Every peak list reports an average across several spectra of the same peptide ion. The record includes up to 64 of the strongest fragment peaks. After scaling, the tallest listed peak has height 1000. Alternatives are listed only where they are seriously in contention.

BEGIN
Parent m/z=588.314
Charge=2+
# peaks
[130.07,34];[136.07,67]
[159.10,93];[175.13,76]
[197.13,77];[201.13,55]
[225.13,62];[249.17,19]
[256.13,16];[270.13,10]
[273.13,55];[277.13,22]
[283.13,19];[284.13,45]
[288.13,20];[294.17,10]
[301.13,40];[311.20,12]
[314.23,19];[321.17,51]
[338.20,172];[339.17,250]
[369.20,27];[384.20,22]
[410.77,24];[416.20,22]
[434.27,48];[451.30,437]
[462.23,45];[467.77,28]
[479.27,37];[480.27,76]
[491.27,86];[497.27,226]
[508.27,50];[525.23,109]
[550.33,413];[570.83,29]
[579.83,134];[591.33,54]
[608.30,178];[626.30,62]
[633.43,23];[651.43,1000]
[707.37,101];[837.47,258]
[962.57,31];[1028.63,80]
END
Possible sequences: {"Q[Gln->pyro-Glu]INWTVLYR": "probable, 90%"}
Mods: cyclisation to pyroglutamate on Q1
Chemical formula: C56H82N14O14
Calculated monoisotopic mass: 1174.6135 Da
Share of listed intensity explained: 31%
Protein match: Large ribosomal subunit protein eL24 (Rpl24, P83732)
Protein positions: 48-56
Organism: Rattus norvegicus
Order not shown by the fragments: Q1-N3, V6-R9
Ions assigned: 550.33 is y4 | 837.47 is y6 +WT | 339.17 is b3 +Q[Gln->pyro-Glu]IN | 525.23 is b4 +W | 626.30 is b5 +T | 321.17 is b3-H2O | 608.30 is b5-H2O | 707.37 is b6-H2O | 197.13 is a2

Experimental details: The analysed material came from Rattus norvegicus. Fragmentation = CID.